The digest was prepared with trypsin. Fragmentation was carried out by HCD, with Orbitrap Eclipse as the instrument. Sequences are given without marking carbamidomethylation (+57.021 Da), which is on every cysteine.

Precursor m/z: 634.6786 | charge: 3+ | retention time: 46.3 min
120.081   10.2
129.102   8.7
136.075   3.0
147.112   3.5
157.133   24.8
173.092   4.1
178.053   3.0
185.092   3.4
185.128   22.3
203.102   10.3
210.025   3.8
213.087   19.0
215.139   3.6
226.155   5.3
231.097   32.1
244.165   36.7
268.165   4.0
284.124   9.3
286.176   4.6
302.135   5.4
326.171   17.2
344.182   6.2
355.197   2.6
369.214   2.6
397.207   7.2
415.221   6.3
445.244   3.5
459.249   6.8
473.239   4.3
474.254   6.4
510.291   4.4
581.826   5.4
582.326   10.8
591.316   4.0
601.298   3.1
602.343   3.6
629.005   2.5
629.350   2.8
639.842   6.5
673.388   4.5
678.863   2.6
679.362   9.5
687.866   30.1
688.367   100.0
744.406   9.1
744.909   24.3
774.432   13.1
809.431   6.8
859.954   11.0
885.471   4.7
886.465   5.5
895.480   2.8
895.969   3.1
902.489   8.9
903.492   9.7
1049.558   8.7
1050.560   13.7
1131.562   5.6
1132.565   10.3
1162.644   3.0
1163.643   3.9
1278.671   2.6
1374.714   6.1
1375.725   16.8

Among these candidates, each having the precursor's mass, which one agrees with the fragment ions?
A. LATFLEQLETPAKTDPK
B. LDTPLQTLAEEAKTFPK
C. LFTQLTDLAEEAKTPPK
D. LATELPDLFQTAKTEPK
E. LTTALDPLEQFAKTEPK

D, sequence LATELPDLFQTAKTEPK. b and y ion matches: 5 for A, 2 for B, 2 for C, 16 for D and 6 for E.

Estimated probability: 99%
Ions assigned: y(1) +K = 147.112 | y(2) +P = 244.165 | y(4) +TE = 474.254 | y(5) +K = 602.343 | y(6) +A = 673.388 | y(7) +T = 774.432 | y(8) +Q = 902.489 | y(9) +F = 1049.558 | y(10) +L = 1162.644 | y(10)++ = 581.826 | y(12) +PD = 1374.714 | y(12)++ = 687.866 | y(13)++ +L = 744.406 | b(2) +LA = 185.128 | b(3) +T = 286.176 | b(4) +E = 415.221 | y(1)-H2O = 129.102 | y(2)-H2O = 226.155 | y(3)-H2O = 355.197 | y(8)-NH3 = 885.471 | y(12)-H2O++ = 678.863 | y(16)-NH3++ = 886.465 | b(3)-H2O = 268.165 | b(4)-H2O = 397.207 | b(5)-H2O = 510.291 | a(2) = 157.133 | prec-NH3+++ = 629.005 | internal-ATE-H2O = 284.124 | internal-ATE = 302.135 | internal-LPD = 326.171 | internal-TEL = 344.182 | internal-PDLF = 473.239 | internal-PDLFQ = 601.298 | Imm-F = 120.081 | y(8) iso1 = 903.492 | y(10) iso1 = 1163.643